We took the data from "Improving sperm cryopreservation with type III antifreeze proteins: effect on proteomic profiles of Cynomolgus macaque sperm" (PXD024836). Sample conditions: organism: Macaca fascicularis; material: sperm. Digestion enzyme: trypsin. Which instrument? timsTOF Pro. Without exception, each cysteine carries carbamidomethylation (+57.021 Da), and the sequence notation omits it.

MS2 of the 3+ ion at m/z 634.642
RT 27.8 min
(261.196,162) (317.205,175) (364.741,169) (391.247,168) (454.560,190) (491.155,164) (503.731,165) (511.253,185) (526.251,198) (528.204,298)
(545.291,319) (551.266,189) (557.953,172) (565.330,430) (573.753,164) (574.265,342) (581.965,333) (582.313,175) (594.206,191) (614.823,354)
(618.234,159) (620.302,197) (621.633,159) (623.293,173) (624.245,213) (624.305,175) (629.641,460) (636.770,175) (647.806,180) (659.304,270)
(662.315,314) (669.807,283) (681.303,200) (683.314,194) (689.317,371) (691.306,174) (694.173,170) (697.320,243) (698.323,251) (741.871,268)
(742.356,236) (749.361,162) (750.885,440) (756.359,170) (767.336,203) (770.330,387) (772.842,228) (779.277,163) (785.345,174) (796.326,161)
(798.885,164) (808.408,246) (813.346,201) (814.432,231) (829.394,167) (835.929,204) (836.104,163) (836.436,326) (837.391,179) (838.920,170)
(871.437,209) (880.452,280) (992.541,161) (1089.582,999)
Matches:
  CAK[Carbamyl]CLHPLANETFVAK: about even, 40%
Measured neutral mass: 1900.904 Da
Annotation: 565.33 y5; 808.41 y7; 992.54 y9; 1089.58 y10; 545.29 y10++; 835.93 y14++; 871.44 y15++; 813.35 b6; 741.87 y13-NH3++; 796.33 b6-NH3; 503.73 b8-NH3++; 785.35 a6; 836.44 y14++ 13C